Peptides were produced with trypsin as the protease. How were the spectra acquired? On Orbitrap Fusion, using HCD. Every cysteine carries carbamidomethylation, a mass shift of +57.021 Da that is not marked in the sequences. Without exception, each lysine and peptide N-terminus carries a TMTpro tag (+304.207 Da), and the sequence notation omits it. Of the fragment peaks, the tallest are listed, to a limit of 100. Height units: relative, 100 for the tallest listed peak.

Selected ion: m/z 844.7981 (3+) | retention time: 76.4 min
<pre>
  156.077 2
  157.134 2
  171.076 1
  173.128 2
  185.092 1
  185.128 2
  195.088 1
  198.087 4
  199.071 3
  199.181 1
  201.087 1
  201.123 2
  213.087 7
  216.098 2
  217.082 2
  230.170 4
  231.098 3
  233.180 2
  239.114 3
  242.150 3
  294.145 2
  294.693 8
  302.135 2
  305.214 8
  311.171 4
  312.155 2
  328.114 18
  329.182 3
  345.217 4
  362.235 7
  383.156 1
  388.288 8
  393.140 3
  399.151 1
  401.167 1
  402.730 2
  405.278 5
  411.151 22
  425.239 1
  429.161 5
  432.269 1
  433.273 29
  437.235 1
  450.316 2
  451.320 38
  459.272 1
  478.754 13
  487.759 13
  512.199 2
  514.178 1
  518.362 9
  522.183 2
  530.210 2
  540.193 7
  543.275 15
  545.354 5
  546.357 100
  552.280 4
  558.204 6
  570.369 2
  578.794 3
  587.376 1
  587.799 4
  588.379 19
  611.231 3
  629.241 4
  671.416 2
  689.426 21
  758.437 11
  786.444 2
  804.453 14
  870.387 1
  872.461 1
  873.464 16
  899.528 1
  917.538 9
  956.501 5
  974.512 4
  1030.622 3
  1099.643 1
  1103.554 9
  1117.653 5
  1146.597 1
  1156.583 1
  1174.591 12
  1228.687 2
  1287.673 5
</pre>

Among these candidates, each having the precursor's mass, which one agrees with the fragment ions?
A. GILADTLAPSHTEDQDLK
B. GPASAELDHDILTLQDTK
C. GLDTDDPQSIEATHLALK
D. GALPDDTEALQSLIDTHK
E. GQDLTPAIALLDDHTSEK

Answer: D, GALPDDTEALQSLIDTHK.

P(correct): 99%
Interpreted peaks:
* 546.357 = b3
* 451.320 = y1
* 433.273 = b2
* 689.426 = y3
* 588.379 = y2
* 328.114 = internal-PDD
* 873.464 = b6
* 804.453 = y4
* 1174.591 = b9
* 758.437 = b5
* 518.362 = a3
* 1103.554 = b8
* 917.538 = y5
* 305.214 = whole tag
* 294.693 = y2^2+
* 213.087 = internal-PD
* 362.235 = b1
* 558.204 = internal-PDDTE
* 1117.653 = y7
* 429.161 = internal-PDDT
* 405.278 = a2
* 1287.673 = b10
* 956.501 = b7-H2O
* 311.171 = internal-LQS-H2O
* 974.512 = b7
* 198.087 = internal-QS-H2O
* 629.241 = internal-PDDTEA
* 345.217 = y3^2+
* 199.071 = internal-DT-H2O
* 239.114 = internal-TH
* 231.098 = internal-TE
* 1030.622 = y6
* 242.150 = internal-LQ
* 329.182 = internal-LQS
* 217.082 = internal-DT
* 216.098 = internal-QS
* 157.134 = internal-AL-CO
* 786.444 = y4-H2O
* 302.135 = internal-TEA
* 1228.687 = y8-NH3
* 402.730 = y4^2+
* 570.369 = y2-H2O
* 185.128 = internal-AL
* 201.123 = internal-SL
* 173.128 = internal-SL-CO
* 671.416 = y3-H2O
* 201.087 = internal-EA
* 185.092 = internal-PD-CO
* 459.272 = y5^2+
* 1099.643 = y7-H2O
* 1146.597 = a9
* 1156.583 = b9-H2O
* 899.528 = y5-H2O